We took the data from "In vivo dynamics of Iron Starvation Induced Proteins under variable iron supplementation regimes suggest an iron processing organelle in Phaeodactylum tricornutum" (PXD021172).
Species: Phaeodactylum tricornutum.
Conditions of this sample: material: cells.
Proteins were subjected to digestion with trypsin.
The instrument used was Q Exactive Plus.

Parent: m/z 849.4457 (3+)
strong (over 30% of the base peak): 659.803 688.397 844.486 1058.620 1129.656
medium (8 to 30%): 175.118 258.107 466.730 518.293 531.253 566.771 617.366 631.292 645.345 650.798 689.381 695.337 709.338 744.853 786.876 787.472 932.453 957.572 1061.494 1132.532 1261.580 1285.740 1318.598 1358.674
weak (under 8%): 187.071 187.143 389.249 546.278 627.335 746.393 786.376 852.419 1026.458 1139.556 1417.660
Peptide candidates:
1. VAHHTVTGEEAEGVATIGVAVETLR | 99%
Mods: none
Elemental formula: C109H180N32O38
Mass error: +0.6 ppm
Intensity explained: 92%
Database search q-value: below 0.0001
Protein's organism: Phaeodactylum tricornutum
Neutral mass: 2545.315 Da
Peak annotations: 175.118 [y1], 187.071 [GE internal], 258.107 [AEG internal], 389.249 [y3], 466.730 [b9^2], 518.293 [y4], 531.253 [b10^2], 546.278 [b5], 566.771 [b11^2], 617.366 [y5], 627.335 [b6-H2O], 631.292 [b12^2], 645.345 [b6], 650.798 [b13-H2O^2], 659.803 [b13^2], 688.397 [y6], 709.338 [b14^2], 744.853 [b15^2], 746.393 [b7], 786.376 [b16-H2O^2], 786.876 [b16-H2O^2 M+1], 787.472 [y7], 844.486 [y8], 932.453 [b9], 957.572 [y9], 1058.620 [y10], 1061.494 [b10], 1129.656 [y11], 1132.532 [b11], 1261.580 [b12], 1285.740 [y13], 1318.598 [b13], 1417.660 [b14]